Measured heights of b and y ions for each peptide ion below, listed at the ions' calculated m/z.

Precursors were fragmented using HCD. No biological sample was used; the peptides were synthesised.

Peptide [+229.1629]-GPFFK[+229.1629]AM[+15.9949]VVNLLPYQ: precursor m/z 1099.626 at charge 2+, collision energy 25
147.076	40	y1
310.140	40	y2
407.193	420	y3
520.277	60	y4
676.894	20	b8(2+)
726.428	50	b9(2+)
783.449	80	b10(2+)
839.991	350	b11(2+)
896.533	999	b12(2+)
945.060	10	b13(2+)
1026.591	70	b14(2+)
1451.849	10	b9
1678.975	10	b11
1792.060	40	b12

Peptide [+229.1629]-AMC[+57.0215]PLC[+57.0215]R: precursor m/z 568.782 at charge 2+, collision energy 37
175.119	999	y1
301.207	190	b1
335.150	40	y2
432.248	210	b2
545.286	160	y4
592.278	609	b3
689.331	70	b4
705.317	90	y5
802.415	200	b5
836.358	80	y6
962.446	100	b6

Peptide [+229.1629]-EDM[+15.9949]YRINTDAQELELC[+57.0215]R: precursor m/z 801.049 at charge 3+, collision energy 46
175.119	869	y1
335.150	190	y2
359.213	370	b1
448.234	410	y3
474.240	999	b2
577.276	160	y4
621.275	100	b3
690.360	300	y5
819.403	120	y6
947.461	100	y7
1018.499	430	y8
1133.526	80	y9
1234.573	80	y10
1461.700	50	y12

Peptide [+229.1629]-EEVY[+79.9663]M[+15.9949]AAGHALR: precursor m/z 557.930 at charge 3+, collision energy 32
175.119	180	y1
248.653	280	y4(2+)
277.164	320	y5(2+)
288.203	90	y2
312.682	330	y6(2+)
348.201	120	y7(2+)
359.240	250	y3
421.719	70	y8(2+)
488.255	240	b2
496.299	220	y4
543.234	60	y9(2+)
553.320	999	y5
587.324	779	b3
592.768	20	y10(2+)
624.358	569	y6
657.289	70	y11(2+)
692.794	40	b10(2+)
695.395	340	y7
749.336	20	b11(2+)
830.353	480	b4
842.430	40	y8
977.389	50	b5
1048.426	50	b6
1119.463	30	b7
1176.485	30	b8

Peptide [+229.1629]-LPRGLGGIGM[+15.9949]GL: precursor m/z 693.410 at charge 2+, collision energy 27
343.254	999	b1
599.352	500	b10(2+)
627.863	250	b11(2+)
1043.567	500	y11

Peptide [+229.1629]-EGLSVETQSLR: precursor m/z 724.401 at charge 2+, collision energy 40
175.119	999	y1
288.203	190	y2
359.213	569	b1
375.235	150	y3
416.234	470	b2
503.294	110	y4
529.318	470	b3
604.341	559	y5
616.350	869	b4
715.419	579	b5
733.384	100	y6
832.452	100	y7
844.461	549	b6
919.484	200	y8
945.509	140	b7
1032.568	60	y9
1073.568	70	b8
1089.590	300	y10
1160.600	50	b9

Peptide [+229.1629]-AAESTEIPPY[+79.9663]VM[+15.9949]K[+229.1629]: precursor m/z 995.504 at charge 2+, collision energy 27
301.207	40	b1
372.244	30	b2
376.276	60	y1
501.287	70	b3
523.311	30	y2
530.261	20	y6(2+)
588.319	30	b4
622.380	20	y3
689.367	40	b5
818.409	250	b6
931.493	999	b7
962.462	30	y5
1028.546	20	b8
1059.515	769	y6
1172.599	70	y7
1402.689	10	y9
1489.721	20	y10
1614.732	10	b12